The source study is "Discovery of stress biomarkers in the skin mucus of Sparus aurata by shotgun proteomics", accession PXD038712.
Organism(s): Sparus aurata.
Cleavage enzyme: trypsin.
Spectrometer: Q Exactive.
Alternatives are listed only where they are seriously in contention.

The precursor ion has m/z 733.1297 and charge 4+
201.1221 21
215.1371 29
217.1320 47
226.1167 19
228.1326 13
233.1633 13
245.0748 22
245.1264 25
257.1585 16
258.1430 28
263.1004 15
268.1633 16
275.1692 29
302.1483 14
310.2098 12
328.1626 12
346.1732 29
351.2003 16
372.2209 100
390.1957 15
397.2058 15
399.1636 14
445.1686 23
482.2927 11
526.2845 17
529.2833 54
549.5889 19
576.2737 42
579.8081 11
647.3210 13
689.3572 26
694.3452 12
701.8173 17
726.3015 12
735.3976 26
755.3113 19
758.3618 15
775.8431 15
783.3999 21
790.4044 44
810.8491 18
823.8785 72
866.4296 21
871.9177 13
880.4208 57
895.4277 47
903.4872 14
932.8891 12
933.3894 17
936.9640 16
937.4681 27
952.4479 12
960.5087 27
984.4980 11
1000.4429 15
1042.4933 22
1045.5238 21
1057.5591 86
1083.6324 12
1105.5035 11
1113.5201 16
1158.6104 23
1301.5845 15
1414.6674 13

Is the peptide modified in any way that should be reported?
Nope.

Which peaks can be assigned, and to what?
y_2 +QK 275.1692; y_3 +D 390.1957; y_4 +W 576.2737; y_5 +L 689.3572; y_6 +T 790.4044; y_7 +L 903.4872; y_8 +G 960.5087; y_9 +P 1057.5591; y_9++ 529.2833; b_2 +PF 245.1264; b_3 +T 346.1732; b_6 +LGM 647.3210; b_14++ 823.8785; b_14+++ 549.5889; b_15++ +L 880.4208; b_16++ +I 936.9640; y_2-H2O 257.1585; y_2-NH3 258.1430; b_3-H2O 328.1626; a_2 217.1320; int TL 215.1371; int DE 245.0748; int IPG 268.1633; int PGLTL 482.2927; b_16++ isotope 937.4681

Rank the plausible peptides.
PFTLGMLYDAHRDELIPGLTLWDQK
Probability correct: 0.99

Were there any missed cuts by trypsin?
1 altogether: after R12.

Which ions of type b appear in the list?
b2, b3, b6, b14, b15 and b16.